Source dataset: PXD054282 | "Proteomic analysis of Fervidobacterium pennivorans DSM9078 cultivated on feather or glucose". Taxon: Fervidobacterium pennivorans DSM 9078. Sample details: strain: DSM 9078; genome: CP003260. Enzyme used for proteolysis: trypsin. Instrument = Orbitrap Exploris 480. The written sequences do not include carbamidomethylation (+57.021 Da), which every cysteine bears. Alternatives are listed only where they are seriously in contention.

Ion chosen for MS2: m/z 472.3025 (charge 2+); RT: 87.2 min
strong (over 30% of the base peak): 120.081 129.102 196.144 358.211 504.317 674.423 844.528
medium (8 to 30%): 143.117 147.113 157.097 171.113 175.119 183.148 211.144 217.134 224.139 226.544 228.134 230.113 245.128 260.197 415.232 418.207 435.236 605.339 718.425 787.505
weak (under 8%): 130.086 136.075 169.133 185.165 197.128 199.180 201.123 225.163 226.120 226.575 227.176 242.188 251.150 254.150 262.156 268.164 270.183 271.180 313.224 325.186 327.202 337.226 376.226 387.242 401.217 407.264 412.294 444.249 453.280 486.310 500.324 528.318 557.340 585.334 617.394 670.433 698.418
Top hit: VGLGLPFLK [confident]
PTMs: none; Chemical formula: C47H78N10O10; Precursor mass error: +0.2 ppm; Matched intensity: 61%; Bond coverage: 8 of 8; Protein match: histidine kinase (Ferpe_1008, H9UC74); Protein positions: 70-78; Organism: Fervidobacterium pennivorans; Residues whose order the peaks leave open: none
Fragment assignments: y1 +K = 147.11 | y2 +L = 260.20 | y3 +F = 407.26 | y4 +P = 504.32 | y6 +GL = 674.42 | y7 +L = 787.51 | y8 +G = 844.53 | b2 +VG = 157.10 | b3 +L = 270.18 | b4 +G = 327.20 | y1-NH3 = 130.09 | y4-H2O = 486.31 | a2 = 129.10 | a3 = 242.19 | internal GL-CO = 143.12 | internal GL = 171.11 | internal LP-CO = 183.15 | internal LP = 211.14 | internal PF-CO = 217.13 | internal GLG = 228.13 | internal PF = 245.13 | internal GLP = 268.16 | internal LPF = 358.21 | internal GLPF = 415.23 | imm(F) = 120.08